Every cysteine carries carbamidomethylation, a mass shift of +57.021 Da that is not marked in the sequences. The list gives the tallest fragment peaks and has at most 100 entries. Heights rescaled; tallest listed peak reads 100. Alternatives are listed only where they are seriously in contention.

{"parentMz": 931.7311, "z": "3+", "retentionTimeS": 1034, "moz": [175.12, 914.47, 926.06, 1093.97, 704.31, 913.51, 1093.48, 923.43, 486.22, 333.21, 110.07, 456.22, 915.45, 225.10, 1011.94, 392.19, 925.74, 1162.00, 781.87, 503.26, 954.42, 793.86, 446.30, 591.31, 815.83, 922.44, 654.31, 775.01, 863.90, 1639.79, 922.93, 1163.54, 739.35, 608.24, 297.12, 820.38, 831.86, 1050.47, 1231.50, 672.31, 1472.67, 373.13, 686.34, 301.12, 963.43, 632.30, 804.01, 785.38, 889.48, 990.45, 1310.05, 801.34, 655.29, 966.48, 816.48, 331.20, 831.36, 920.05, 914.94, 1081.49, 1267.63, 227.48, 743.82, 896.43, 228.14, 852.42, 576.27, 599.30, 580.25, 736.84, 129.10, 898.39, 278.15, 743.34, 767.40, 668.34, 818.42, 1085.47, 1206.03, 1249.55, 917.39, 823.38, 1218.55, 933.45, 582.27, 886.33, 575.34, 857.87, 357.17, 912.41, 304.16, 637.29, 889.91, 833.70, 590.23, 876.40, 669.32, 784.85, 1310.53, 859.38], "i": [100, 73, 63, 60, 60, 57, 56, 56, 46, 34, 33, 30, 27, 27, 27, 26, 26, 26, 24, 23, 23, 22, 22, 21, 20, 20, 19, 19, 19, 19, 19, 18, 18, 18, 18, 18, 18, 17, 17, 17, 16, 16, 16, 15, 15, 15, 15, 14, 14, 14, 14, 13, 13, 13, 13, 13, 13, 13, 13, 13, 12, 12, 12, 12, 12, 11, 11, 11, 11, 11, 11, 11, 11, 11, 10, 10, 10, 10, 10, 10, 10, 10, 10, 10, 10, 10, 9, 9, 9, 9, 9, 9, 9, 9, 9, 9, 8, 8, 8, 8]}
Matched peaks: 175.12 y1; 576.27 y5; 739.35 y6; 876.40 y7; 963.43 y8; 1050.47 y9; 1163.54 y10; 582.27 y10^2; 781.87 y13^2; 889.91 y15^2; 954.42 y16^2; 1011.94 y17^2; 1093.48 y18^2; 1162.00 y19^2; 297.12 b3; 608.24 b6; 886.33 b8; 815.83 b14^2; 1310.05 b23^2; 859.38 y7-NH3; 590.23 b6-H2O; 580.25 a6; 925.74 precursor-H2O^3; 926.06 precursor-NH3^3; 110.07 immonium H
Top hit: [Gln->pyro-Glu]-QGQSSHYDETDRQDLSSHYGQTDR - secure
Modified residues: cyclisation to pyroglutamate on the N-terminus
Formula: C113H165N37O47
Calculated mass: 2792.1659 Da
Explained intensity: 31%
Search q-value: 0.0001
Source protein: Repetin (RPTN, A0A3Q1M4I0)
Observed mass: 2792.171 Da
Residues whose order the peaks leave open: Q1-Q3, T10-D11, R12-D14, G20-D23

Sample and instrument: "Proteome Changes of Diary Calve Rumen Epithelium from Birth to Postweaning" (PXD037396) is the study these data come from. Material from Bos taurus was analysed. Recorded for this sample: strain: Holstein; material: rumen epithelium. Cleavage enzyme: trypsin. Note that the data were acquired on Q Exactive HF with HCD fragmentation.